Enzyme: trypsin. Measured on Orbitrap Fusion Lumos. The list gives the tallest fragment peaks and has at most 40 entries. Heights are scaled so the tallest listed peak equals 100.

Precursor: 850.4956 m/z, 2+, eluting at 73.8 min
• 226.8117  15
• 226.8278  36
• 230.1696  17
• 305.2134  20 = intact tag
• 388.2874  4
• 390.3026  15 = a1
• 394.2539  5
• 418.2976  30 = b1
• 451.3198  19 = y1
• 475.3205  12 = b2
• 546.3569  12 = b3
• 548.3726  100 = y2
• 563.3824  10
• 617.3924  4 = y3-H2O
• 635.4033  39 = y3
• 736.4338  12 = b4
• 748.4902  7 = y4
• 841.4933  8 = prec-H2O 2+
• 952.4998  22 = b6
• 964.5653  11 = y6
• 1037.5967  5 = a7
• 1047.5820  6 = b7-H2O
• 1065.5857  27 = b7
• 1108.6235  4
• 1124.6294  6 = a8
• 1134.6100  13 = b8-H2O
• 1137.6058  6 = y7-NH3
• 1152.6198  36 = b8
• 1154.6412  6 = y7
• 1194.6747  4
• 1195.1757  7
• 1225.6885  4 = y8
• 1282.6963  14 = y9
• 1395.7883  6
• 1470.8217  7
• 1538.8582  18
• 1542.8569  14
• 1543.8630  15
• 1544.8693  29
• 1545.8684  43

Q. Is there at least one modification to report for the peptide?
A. Yes, specifically a TMTpro tag on the N-terminus, oxidation to kynurenine on W4 and a TMTpro tag on K10.

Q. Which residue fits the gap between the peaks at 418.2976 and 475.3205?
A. Between the peaks lies a gap of 57.0229, matching glycine (G), for which the residue mass is 57.0215.

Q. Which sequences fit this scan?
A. (+304.21)-LGAW(+3.99)DTLSPK(+304.21) (0.90)

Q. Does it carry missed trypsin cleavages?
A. No site was missed.

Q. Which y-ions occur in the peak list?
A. y1, y2, y3, y4, y6, y7, y8 and y9.